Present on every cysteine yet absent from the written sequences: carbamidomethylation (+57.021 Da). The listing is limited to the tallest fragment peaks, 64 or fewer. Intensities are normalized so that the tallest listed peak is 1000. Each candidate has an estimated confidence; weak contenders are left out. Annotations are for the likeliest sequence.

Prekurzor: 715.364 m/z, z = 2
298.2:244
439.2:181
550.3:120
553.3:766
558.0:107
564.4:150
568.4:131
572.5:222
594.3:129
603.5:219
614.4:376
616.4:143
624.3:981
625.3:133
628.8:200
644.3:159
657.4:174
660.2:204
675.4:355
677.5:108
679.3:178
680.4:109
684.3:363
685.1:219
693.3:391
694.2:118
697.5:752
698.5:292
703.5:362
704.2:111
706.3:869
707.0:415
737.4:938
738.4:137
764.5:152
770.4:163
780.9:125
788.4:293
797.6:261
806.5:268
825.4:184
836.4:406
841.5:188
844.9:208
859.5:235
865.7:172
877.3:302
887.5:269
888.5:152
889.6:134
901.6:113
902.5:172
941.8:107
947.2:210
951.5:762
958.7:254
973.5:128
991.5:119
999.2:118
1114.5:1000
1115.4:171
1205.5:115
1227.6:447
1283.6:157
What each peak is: [(298.2, "b3-H2O"), (439.2, "y3"), (553.3, "y4"), (558.0, "y9 2+"), (594.3, "b5"), (614.4, "y10 2+"), (624.3, "y5"), (625.3, "y5 isotope"), (675.4, "b6-H2O"), (693.3, "b6"), (694.2, "b6 isotope"), (706.3, "p-H2O 2+"), (737.4, "y6"), (738.4, "y6 isotope"), (788.4, "b7-H2O"), (806.5, "b7"), (836.4, "y7"), (859.5, "b8-H2O"), (877.3, "b8"), (951.5, "y8"), (973.5, "b9-H2O"), (991.5, "b9"), (1114.5, "y9"), (1115.4, "y9 isotope"), (1227.6, "y10"), (1283.6, "b11")]
Rank 1: TTIYDVIANYEK
Reliability: very strong, 99%
Also possible: n/a
PTMs: none
Matched intensity: 56%
Observed mass: 1428.713 Da
Stretches of unproven order: Y10-E11

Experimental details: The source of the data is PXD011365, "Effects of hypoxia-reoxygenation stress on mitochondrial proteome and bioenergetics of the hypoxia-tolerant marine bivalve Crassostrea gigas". The sample under study is from Magallana gigas. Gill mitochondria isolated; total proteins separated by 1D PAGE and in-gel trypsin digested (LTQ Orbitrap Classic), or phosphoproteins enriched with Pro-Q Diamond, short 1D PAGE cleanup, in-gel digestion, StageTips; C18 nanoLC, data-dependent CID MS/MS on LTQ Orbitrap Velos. Experimental condition: material: gill mitochondria; extract: phosphoprotein-enriched mitochondrial proteins. Proteolytic enzyme: trypsin. The fragment scans are low resolution (about ±0.5 m/z).